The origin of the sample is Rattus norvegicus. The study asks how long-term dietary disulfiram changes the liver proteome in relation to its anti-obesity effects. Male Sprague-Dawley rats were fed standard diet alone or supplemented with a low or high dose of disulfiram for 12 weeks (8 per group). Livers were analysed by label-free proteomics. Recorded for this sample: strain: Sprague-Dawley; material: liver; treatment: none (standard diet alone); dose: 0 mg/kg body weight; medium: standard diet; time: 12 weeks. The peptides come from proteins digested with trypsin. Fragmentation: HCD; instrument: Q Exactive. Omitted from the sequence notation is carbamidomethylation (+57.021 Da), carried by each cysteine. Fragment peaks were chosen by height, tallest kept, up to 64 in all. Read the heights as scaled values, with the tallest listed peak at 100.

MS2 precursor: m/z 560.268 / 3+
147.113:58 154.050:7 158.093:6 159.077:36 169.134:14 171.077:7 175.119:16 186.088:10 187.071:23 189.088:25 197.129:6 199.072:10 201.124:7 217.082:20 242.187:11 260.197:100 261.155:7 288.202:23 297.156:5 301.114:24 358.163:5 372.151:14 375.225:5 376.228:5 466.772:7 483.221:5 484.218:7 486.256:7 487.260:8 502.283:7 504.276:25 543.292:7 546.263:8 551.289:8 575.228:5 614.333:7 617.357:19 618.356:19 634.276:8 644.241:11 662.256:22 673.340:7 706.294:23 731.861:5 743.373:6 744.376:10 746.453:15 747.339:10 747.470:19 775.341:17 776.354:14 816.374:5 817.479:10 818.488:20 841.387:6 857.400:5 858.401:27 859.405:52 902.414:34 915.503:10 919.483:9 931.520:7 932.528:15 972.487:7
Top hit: SEADNDKNSTISELR
Confidence in the match: probable
Other possibilities: none
Modified residues: none
Elemental formula: C66H111N21O30
Matched intensity: 16%
Bonds covered: 6 of 14
From protein: Desmoplakin (Dsp, F1LMV6)
Organism: Rattus norvegicus
Neutral mass: 1677.782 Da
Matched peaks:
147.113 58 n/a
154.050 7 n/a
158.093 6 y(1)-NH3
159.077 36 n/a
169.134 14 n/a
171.077 7 n/a
175.119 16 y(1)
186.088 10 n/a
187.071 23 n/a
189.088 25 a(2)
197.129 6 n/a
199.072 10 b(2)-H2O
201.124 7 n/a
217.082 20 b(2)
242.187 11 n/a
260.197 100 n/a
261.155 7 n/a
288.202 23 y(2)
297.156 5 n/a
301.114 24 n/a
358.163 5 n/a
372.151 14 n/a
375.225 5 n/a
376.228 5 n/a
466.772 7 n/a
483.221 5 n/a
484.218 7 n/a
486.256 7 n/a
487.260 8 n/a
502.283 7 n/a
504.276 25 y(4)
543.292 7 n/a
546.263 8 n/a
551.289 8 n/a
575.228 5 n/a
614.333 7 n/a
617.357 19 y(5)
618.356 19 n/a
634.276 8 n/a
644.241 11 n/a
662.256 22 n/a
673.340 7 n/a
706.294 23 n/a
731.861 5 y(13)^2
743.373 6 n/a
744.376 10 n/a
746.453 15 n/a
747.339 10 n/a
747.470 19 n/a
775.341 17 n/a
776.354 14 n/a
816.374 5 n/a
817.479 10 n/a
818.488 20 n/a
841.387 6 n/a
857.400 5 n/a
858.401 27 n/a
859.405 52 n/a
902.414 34 n/a
915.503 10 n/a
919.483 9 y(8)
931.520 7 n/a
932.528 15 n/a
972.487 7 n/a
Likely also present: DANAKLEDLK (2+, m/z 558.80): y(1) 147.113, b(2) 187.071, y(2) 260.197, b(3) 301.114, b(4) 372.151, y(3) 375.225, b(8) 857.400